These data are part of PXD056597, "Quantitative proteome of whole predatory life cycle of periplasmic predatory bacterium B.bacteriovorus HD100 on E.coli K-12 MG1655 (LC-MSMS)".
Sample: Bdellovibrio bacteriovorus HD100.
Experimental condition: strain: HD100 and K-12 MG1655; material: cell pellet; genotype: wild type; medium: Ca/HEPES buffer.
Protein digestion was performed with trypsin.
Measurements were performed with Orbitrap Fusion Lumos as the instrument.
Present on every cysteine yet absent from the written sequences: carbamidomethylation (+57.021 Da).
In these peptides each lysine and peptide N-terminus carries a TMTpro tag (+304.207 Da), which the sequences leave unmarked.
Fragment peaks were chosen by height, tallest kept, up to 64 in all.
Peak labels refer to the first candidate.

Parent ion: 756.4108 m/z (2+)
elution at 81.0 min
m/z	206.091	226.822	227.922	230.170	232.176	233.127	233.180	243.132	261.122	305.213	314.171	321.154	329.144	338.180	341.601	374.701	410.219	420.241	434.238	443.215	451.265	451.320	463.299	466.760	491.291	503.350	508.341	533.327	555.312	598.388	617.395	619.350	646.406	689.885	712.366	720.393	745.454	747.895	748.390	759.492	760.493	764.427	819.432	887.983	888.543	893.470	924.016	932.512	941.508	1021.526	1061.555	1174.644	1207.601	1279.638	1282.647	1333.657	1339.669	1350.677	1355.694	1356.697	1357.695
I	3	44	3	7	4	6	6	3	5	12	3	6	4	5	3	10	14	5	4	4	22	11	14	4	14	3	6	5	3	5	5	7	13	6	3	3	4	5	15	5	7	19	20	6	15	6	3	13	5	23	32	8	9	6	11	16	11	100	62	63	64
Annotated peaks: 338.180 = y2 +YR, 451.265 = y3 +L, 764.427 = y6 +ALE, 893.470 = y7 +E, 1021.526 = y8 +Q, 491.291 = b1 +W, 619.350 = b2 +Q, 748.390 = b3 +E, 819.432 = b4 +A, 932.512 = b5 +L, 1061.555 = b6 +E, 1174.644 = b7 +L, 321.154 = y2-NH3, 434.238 = y3-NH3, 463.299 = a1, 720.393 = a3, 747.895 = parent-NH3 2+, 314.171 = internal EAL, 329.144 = internal QEA, 443.215 = internal EALE, 305.213 = tag ion
Best hit: WQEALELYR
Estimated probability: 99%
Also possible: none close
PTMs: only the fixed ones
Molecular formula: C64[13C]7H107N15[15N]2O19
Calculated mass: 1510.8105 Da
Precursor mass error: -2.3 ppm
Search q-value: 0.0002
Protein: Uncharacterized protein (Bd3761, Q6MH04)
Neutral mass: 1510.807 Da